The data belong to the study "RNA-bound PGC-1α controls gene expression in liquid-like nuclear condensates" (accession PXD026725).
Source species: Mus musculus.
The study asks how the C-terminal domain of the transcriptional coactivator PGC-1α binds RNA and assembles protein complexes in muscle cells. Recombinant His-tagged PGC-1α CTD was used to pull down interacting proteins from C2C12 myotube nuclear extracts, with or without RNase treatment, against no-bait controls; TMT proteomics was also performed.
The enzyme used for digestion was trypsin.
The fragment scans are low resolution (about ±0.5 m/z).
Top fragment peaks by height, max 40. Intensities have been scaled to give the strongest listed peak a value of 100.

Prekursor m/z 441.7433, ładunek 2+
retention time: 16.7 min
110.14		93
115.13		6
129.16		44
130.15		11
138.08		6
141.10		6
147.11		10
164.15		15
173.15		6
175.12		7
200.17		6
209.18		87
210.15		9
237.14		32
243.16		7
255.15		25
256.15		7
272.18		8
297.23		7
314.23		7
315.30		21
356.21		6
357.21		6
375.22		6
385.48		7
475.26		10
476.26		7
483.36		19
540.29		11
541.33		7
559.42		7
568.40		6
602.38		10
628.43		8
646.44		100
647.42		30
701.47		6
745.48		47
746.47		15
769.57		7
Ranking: {"HVSSVTPR": "very strong, 99%"}
Modified residues: none
Molecular formula: C37H63N13O12
Precursor mass error: +0.2 ppm
Explained intensity: 51%
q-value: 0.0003
Residues the ladder does not order: S4-T6
Matched peaks: 175.12 y1, 209.18 a2, 237.14 b2, 255.15 y2-NH3, 272.18 y2, 356.21 y3-NH3, 559.42 y5, 628.43 y6-H2O, 646.44 y6, 647.42 y6+i, 745.48 y7, 746.47 y7+i